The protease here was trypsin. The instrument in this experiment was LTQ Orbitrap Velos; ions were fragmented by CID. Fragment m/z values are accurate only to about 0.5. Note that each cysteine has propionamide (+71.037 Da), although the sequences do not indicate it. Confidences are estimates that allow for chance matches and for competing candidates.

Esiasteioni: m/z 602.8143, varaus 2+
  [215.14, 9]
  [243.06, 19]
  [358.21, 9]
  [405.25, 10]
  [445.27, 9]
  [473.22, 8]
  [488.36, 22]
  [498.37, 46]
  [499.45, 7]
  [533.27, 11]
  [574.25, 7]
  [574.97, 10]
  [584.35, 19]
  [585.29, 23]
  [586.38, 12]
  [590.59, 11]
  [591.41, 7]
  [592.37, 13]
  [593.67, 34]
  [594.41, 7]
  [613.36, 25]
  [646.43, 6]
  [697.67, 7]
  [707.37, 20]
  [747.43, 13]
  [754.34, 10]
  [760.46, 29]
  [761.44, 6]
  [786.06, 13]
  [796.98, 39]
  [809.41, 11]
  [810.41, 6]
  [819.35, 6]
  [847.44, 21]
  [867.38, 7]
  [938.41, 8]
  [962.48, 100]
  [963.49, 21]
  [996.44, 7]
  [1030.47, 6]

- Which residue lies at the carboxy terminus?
  That is arginine (R).

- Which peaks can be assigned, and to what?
  y4 at 498.37; y5 +D at 613.36; y6 +F at 760.46; y7 +S at 847.44; y8 +D at 962.48; b2 +IE at 243.06; b3 +D at 358.21; b4 +S at 445.27; b5 +F at 592.37; b6 +D at 707.37; b9 +PLL at 1030.47; b5-H2O at 574.25; a2 at 215.14; parent-H2O++ at 593.67; y4 iso1 at 499.45; y6 iso1 at 761.44; y8 iso1 at 963.49

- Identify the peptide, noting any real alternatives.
  IEDSFDPLLR
Match probability: 99%
Competing matches: -

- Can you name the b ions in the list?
  b2, b3, b4, b5, b6 and b9.